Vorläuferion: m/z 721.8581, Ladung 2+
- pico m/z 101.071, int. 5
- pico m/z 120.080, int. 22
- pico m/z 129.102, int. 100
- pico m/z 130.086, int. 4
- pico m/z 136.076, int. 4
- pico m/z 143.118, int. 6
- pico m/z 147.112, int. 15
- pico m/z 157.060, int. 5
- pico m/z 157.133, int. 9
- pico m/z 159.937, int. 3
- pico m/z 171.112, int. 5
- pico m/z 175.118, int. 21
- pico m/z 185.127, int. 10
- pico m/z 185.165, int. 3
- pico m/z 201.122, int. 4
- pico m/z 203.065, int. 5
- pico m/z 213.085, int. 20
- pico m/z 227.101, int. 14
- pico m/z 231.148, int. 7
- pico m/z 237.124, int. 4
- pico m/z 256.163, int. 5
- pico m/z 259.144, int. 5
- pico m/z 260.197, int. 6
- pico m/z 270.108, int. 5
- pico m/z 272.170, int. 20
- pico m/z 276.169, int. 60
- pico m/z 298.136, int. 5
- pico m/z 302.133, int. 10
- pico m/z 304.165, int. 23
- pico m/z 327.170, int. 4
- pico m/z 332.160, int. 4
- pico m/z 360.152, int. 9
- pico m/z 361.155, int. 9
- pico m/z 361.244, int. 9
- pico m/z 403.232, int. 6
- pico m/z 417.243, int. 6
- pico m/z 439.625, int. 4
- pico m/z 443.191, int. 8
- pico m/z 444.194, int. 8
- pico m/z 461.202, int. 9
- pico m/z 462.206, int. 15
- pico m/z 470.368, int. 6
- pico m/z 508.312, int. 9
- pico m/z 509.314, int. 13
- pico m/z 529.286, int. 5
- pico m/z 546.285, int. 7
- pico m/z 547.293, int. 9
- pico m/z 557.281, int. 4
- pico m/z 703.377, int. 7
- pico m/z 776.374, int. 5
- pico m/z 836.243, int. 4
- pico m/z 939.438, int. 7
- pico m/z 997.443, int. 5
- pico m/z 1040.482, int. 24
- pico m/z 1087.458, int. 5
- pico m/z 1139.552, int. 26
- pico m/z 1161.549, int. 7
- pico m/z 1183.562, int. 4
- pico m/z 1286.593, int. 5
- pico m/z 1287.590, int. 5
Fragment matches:
175.118,y1
417.243,y3
546.285,y4
776.374,y6
939.438,y7
1040.482,y8
304.165,b2
403.232,b3
1139.552,b9
129.102,a1
276.169,a2
201.122,int VT
120.080,F immonium
136.076,Y immonium
Top hit: [Carbamidomethyl]-VFVTYTEELER, probability 0.70 or none of these, probability 0.30

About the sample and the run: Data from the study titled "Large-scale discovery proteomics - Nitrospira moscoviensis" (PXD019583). The sample was obtained from Nitrospira moscoviensis. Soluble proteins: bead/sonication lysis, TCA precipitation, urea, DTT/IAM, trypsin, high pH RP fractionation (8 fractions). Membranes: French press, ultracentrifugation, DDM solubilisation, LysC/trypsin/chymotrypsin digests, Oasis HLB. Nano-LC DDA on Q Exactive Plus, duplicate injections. Sample conditions: run type: fraction series; strain: M-1; genome: NZ_CP011801.1; material: cells; medium: NOB mineral salts medium with nitrite; setting: membrane bioreactor, steady state; extract: soluble protein fraction, high pH reversed-phase fractionated; fraction: high pH fraction 3. The proteins underwent trypsin digestion.